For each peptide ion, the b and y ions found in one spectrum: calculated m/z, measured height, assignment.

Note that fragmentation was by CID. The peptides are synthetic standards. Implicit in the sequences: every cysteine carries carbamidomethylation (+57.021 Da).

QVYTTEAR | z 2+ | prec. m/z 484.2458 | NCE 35
{740.357, 100} y6
{577.294, 91} y5
{370.682, 65} y6^2
{375.199, 59} y3
{246.156, 40} y2
{228.134, 22} b2
{391.198, 9} b3
{175.119, 9} y1
{793.373, 4} b7
{839.426, 3} y7
{722.336, 2} b6
{420.217, 2} y7^2
{289.151, 2} y5^2
{492.245, 1} b4
{593.293, 1} b5
{238.627, 1} y4^2

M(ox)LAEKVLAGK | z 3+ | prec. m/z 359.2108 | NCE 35
{408.253, 100} y8^2
{388.255, 31} y4
{275.171, 27} y3
{464.795, 18} y9^2
{261.127, 14} b2
{401.231, 11} b7^2
{244.166, 11} y5^2
{332.164, 10} b3
{465.260, 9} b9^2
{344.689, 9} b6^2
{589.301, 8} b5
{372.734, 6} y7^2
{194.631, 6} y4^2
{147.113, 6} y1
{461.206, 5} b4
{688.370, 5} b6
{487.324, 5} y5
{204.134, 4} y2
{308.213, 4} y6^2
{436.749, 4} b8^2
{138.089, 1} y3^2
{615.419, 1} y6
{744.461, 1} y7
{801.454, 1} b7

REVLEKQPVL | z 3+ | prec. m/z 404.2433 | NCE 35
{540.314, 100} b9^2
{132.102, 15} y1
{490.780, 13} b8^2
{442.253, 12} b7^2
{627.346, 5} b5
{385.219, 3} b3
{498.303, 3} b4
{328.223, 2} y3
{314.177, 2} b5^2
{584.377, 2} y5
{713.419, 2} y6
{249.655, 1} b4^2
{755.441, 1} b6
{357.213, 1} y6^2
{456.282, 1} y4
{378.224, 1} b6^2
{231.170, 1} y2
{292.692, 1} y5^2
{286.151, 1} b2
{527.811, 1} y9^2
{413.755, 1} y7^2
{883.500, 1} b7
{193.113, 1} b3^2
{463.289, 1} y8^2

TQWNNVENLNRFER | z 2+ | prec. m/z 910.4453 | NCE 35
{948.501, 100} y7
{1645.772, 90} b13
{795.892, 57} y12^2
{451.230, 33} y3
{859.922, 26} y13^2
{1369.661, 26} b11
{645.831, 24} y10^2
{872.390, 20} b7
{834.458, 19} y6
{743.347, 17} b6
{416.193, 14} b3
{588.810, 14} y9^2
{702.853, 14} y11^2
{644.279, 13} b5
{530.236, 11} b4
{721.374, 11} y5
{1077.544, 10} y8
{474.754, 10} y7^2
{823.390, 8} b13^2
{607.331, 8} y4
{304.162, 8} y2
{1516.729, 7} b12
{1099.517, 7} b9
{1404.698, 6} y11
{1213.560, 4} b10
{1590.777, 3} y12
{1176.612, 3} y9
{1290.655, 3} y10
{986.433, 1} b8
{539.275, 1} y8^2

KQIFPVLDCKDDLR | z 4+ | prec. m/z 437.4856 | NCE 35
{517.313, 100} b4
{517.750, 100} y8^2
{518.257, 81} y4
{615.811, 56} y10^2
{307.687, 50} b5^2
{307.808, 50} y7^3
{410.876, 41} y10^3
{567.285, 26} y9^2
{357.221, 17} b6^2
{288.203, 13} y2
{461.208, 13} y7^2
{403.695, 13} y6^2
{370.245, 12} b3
{345.503, 10} y8^3
{413.763, 9} b7^2
{129.084, 7} b2^2
{713.434, 6} b6
{259.160, 5} b4^2
{614.366, 4} b5
{487.247, 4} b12^3
{459.899, 2} y11^3
{471.276, 2} b8^2
{540.280, 2} y13^3
{646.352, 2} y5
{175.119, 2} y1
{551.292, 1} b9^2
{257.161, 1} b2
{448.904, 1} b11^3
{689.345, 1} y11^2
{216.122, 1} y5^3
{826.519, 1} b7
{1101.576, 1} b9
{202.119, 1} y3^2
{1034.494, 1} y8
{730.366, 1} b12^2
{806.383, 1} y6

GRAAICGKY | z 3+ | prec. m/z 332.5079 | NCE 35
{527.228, 100} y4
{367.198, 71} y3
{315.163, 71} b6^2
{264.118, 58} y4^2
{469.288, 39} b5
{356.178, 34} y6^2
{356.204, 34} b4
{235.148, 34} b5^2
{320.660, 22} y5^2
{285.167, 7} b3
{407.721, 6} b8^2
{182.081, 4} y1
{310.176, 3} y2
{640.312, 2} y5
{178.606, 1} b4^2
{469.747, 1} y8^2
{629.319, 1} b6
{143.087, 1} b3^2
{343.674, 1} b7^2
{184.102, 1} y3^2
{391.697, 1} y7^2
{214.130, 1} b2
{686.340, 1} b7

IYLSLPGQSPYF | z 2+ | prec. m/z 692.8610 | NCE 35
{795.367, 100} y7
{590.355, 45} b5
{513.234, 12} y4
{872.488, 10} b8
{426.202, 9} y3
{477.271, 8} b4
{995.483, 7} y9
{908.451, 6} y8
{959.520, 6} b9
{1219.636, 4} b11
{277.155, 3} b2
{390.239, 3} b3
{329.150, 2} y2
{641.293, 1} y5
{744.429, 1} b7
{1056.572, 1} b10
{1108.567, 1} y10
{698.314, 1} y6
{687.408, 1} b6

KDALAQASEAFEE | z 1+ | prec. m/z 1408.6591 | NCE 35
{1261.606, 100} b12
{1132.563, 76} b11
{985.495, 52} b10
{914.458, 35} b9
{698.383, 17} b7
{785.415, 10} b8
{627.346, 9} b6
{910.379, 5} y8
{1165.537, 5} y11
{981.416, 4} y9
{499.287, 4} b5
{711.283, 2} y6
{782.320, 2} y7
{1280.564, 1} y12
{1094.500, 1} y10
{495.209, 1} y4
{624.251, 1} y5
{428.250, 1} b4
{424.171, 1} y3

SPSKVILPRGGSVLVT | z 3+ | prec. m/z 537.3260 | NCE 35
{745.956, 100} b15^2
{696.422, 37} b14^2
{639.880, 4} b13^2
{219.134, 2} y2
{669.927, 1} y13^2
{499.803, 1} y10^2
{489.808, 1} b9^2
{400.219, 1} b4
{332.218, 1} y3
{632.361, 1} y7
{605.880, 1} y12^2
{185.092, 1} b2
{443.261, 1} y9^2
{575.340, 1} y6
{725.456, 1} b7
{431.286, 1} y4
{411.758, 1} b8^2
{885.515, 1} y9
{590.346, 1} b12^2
{612.372, 1} b6
{546.830, 1} b11^2
{713.443, 1} y14^2
{518.318, 1} y5
{518.319, 1} b10^2
{272.124, 1} b3
{998.599, 1} y10
{822.508, 1} b8

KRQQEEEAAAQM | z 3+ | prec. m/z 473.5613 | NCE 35
{635.313, 100} b11^2
{571.283, 38} b10^2
{464.728, 34} b7^2
{535.765, 13} b9^2
{150.058, 6} y1
{645.791, 4} y11^2
{500.246, 2} b8^2
{541.320, 2} b4
{420.191, 2} y4
{278.117, 2} y2
{413.262, 2} b3
{349.154, 2} y3
{491.228, 2} y5
{400.206, 1} b6^2
{620.271, 1} y6
{799.406, 1} b6
{670.363, 1} b5
{285.203, 1} b2
{271.164, 1} b4^2
{749.313, 1} y7
{207.135, 1} b3^2

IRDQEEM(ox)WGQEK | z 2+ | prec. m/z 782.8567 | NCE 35
{771.363, 100} b6
{642.321, 67} b5
{918.399, 62} b7
{461.235, 62} y4
{1104.478, 60} b8
{1289.558, 58} b10
{1418.600, 52} b11
{385.219, 49} b3
{647.315, 48} y5
{923.393, 38} y7
{1180.494, 35} y9
{1161.499, 33} b9
{794.350, 30} y6
{709.804, 27} b11^2
{1295.521, 23} y10
{270.192, 20} b2
{276.155, 18} y2
{386.185, 16} b6^2
{648.264, 16} y10^2
{513.278, 15} b4
{581.253, 11} b9^2
{1052.435, 10} y8
{726.315, 9} y11^2
{462.200, 9} y7^2
{645.283, 8} b10^2
{459.703, 4} b7^2
{404.214, 3} y3
{590.751, 2} y9^2

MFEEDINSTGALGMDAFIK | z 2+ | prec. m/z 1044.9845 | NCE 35
{781.391, 100} y7
{1022.534, 90} y10
{1324.657, 72} y13
{1210.614, 49} y12
{894.475, 40} y8
{1123.582, 38} y11
{1308.578, 34} b12
{765.312, 28} b6
{965.512, 24} y9
{966.387, 19} b8
{1124.456, 18} b10
{593.329, 18} y5
{879.355, 17} b7
{652.228, 17} b5
{724.370, 17} y6
{1437.741, 16} y14
{1682.704, 15} b16
{1195.494, 15} b11
{1552.768, 14} y15
{478.302, 13} y4
{905.930, 11} y17^2
{407.265, 9} y3
{1067.435, 8} b9
{1611.667, 8} b15
{1942.856, 8} b18
{979.464, 7} y18^2
{408.159, 7} b3
{1365.599, 7} b13
{1681.810, 6} y16
{1829.772, 6} b17
{537.201, 6} b4
{1496.640, 6} b14
{841.409, 4} y16^2
{1810.853, 2} y17
{662.832, 1} y13^2
{719.374, 1} y14^2
{511.771, 1} y10^2
{562.294, 1} y11^2
{483.260, 1} y9^2

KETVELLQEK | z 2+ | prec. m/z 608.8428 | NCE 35
{1088.583, 100} y9
{959.541, 100} y8
{759.425, 45} y6
{630.382, 35} y5
{1070.573, 33} b9
{941.530, 26} b8
{858.493, 26} y7
{813.472, 25} b7
{258.145, 22} b2
{517.298, 22} y4
{587.304, 13} b5
{700.388, 13} b6
{404.214, 12} y3
{276.155, 8} y2
{359.193, 8} b3
{458.261, 6} b4
{535.790, 2} b9^2
{294.155, 1} b5^2
{480.274, 1} y8^2
{407.239, 1} b7^2
{471.269, 1} b8^2

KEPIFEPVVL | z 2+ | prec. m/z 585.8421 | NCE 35
{520.295, 100} b9^2
{940.514, 54} b8
{1039.582, 31} b9
{744.393, 25} b6
{427.292, 20} y4
{615.350, 19} b5
{556.334, 14} y5
{231.170, 13} y2
{468.282, 11} b4
{470.761, 9} b8^2
{703.403, 7} y6
{913.539, 7} y8
{421.226, 3} b7^2
{1042.582, 2} y9
{258.145, 2} b2
{355.198, 1} b3
{841.445, 1} b7
{330.239, 1} y3
{816.487, 1} y7
{308.179, 1} b5^2